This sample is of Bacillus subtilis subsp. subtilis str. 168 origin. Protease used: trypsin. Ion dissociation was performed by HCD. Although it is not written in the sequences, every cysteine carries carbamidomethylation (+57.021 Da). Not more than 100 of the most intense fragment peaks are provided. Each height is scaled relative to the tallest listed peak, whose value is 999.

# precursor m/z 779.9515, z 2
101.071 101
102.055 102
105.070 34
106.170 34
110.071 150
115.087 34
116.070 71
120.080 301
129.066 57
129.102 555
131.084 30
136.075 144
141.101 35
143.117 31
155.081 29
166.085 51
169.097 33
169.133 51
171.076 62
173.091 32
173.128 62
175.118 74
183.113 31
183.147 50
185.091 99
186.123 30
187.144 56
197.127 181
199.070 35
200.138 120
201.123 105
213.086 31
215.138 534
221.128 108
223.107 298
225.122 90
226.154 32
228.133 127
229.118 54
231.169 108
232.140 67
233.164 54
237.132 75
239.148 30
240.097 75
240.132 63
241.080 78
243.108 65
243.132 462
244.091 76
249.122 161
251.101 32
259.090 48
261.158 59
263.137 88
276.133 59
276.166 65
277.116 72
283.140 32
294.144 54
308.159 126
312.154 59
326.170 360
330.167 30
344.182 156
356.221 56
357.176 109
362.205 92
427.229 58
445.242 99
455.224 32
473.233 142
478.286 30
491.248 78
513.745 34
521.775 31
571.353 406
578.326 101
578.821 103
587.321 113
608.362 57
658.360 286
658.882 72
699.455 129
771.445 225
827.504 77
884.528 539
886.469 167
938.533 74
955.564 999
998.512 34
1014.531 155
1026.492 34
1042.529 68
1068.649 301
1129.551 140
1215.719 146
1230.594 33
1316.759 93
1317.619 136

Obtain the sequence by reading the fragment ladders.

For precursor m/z 779.9515 and charge 2+: neutral mass 1557.888 Da.

Beginning at water plus a proton (19.018), read the y ions from the C-terminus:
y1 175.118: +156.100 = R
y2 276.166: +101.048 = T
y? 571.353: +295.187 = a stretch of undetermined residues
y? 699.455: +128.102 = K
y? 827.504: +128.049 = Q
y? 884.528: +57.024 = G
y? 955.564: +71.036 = A
y? 1068.649: +113.085 = L/I
y? 1215.719: +147.070 = F
y? 1316.759: +101.040 = T
End of the y ladder to MH+: 242.14 = maybe E + L/I, or K + N; order not shown

For the b series, read from the N-terminus and start from a proton (1.007):
b2 243.132: +242.125 = maybe E + L/I, or K + N; order not shown
b3 344.182: +101.050 = T
b4 491.248: +147.066 = F

Together the steps give (242.125 Da)TFLAGQK(295.187 Da)TR, with each open stretch written as its mass. Leu and Ile weigh the same, so both are written L.

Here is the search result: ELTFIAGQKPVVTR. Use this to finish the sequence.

Gap 242.125 -> EL (242.127)
Gap 295.187 -> PVV (295.190)
Its calculated mass is 1557.888 Da, and the precursor gives 1557.888.

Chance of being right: 0.99
Peaks accounted for:
175.118	y1 +R
276.166	y2 +T
571.353	y5 +PVV
699.455	y6 +K
827.504	y7 +Q
884.528	y8 +G
955.564	y9 +A
478.286	y9 2+
1068.649	y10 +I
1215.719	y11 +F
608.362	y11 2+
1316.759	y12 +T
658.882	y12 2+
243.132	b2 +EL
344.182	b3 +T
491.248	b4 +F
938.533	y9-NH3
225.122	b2-H2O
326.170	b3-H2O
473.233	b4-H2O
102.055	a1
215.138	a2
129.066	int. AG
169.133	int. PV-CO
173.128	int. VT-CO
183.113	int. VT-H2O
197.127	int. PV
201.123	int. VT
221.128	int. TF-CO
226.154	int. KP
233.164	int. FI-CO
249.122	int. TF
261.158	int. FI
362.205	int. LTF
101.071	immonium Q
120.080	immonium F